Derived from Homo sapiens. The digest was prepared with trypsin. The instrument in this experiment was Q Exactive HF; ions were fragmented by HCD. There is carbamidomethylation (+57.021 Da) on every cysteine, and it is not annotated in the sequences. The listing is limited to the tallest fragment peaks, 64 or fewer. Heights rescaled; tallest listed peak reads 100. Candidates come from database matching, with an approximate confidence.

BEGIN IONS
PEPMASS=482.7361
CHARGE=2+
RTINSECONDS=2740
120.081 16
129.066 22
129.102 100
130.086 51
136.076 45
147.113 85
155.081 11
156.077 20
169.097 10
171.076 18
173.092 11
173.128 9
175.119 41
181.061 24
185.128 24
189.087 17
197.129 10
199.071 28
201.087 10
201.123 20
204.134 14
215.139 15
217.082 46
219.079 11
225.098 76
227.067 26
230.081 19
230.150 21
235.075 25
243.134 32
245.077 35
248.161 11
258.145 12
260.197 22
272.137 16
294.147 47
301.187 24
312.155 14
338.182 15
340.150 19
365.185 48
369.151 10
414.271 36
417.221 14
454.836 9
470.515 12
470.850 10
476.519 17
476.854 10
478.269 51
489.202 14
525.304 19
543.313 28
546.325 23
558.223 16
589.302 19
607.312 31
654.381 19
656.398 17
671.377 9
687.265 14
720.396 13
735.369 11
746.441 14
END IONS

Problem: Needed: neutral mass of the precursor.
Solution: Take the m/z, subtract 1.00728, multiply what remains by 2, and you get 963.458 Da.

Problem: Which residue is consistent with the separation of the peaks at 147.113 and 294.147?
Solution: Here the gap is 147.034, a match for methionine (M) with oxidation with its residue mass of 147.035.

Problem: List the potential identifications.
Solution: EDLELAM(+15.99)K (prob. 99%)

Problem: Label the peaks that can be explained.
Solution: y1-H2O 129.10, y1-NH3 130.09, y1 147.11, a2 217.08, b2-H2O 227.07, y2-CH4SO 230.15, b2 245.08, y2 294.15, y3-CH4SO 301.19, b3-H2O 340.15, y3 365.19, y4-CH4SO 414.27, y4 478.27, y5-CH4SO 543.31, y5-H2O 589.30, y5 607.31, y6-CH4SO 656.40, y6 720.40

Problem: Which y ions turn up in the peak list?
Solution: y1, y2, y3, y4, y5 and y6.

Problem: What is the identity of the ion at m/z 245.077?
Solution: The ion at m/z 245.077 is b2, corresponding to the first 2 residues (ED), charge 1+.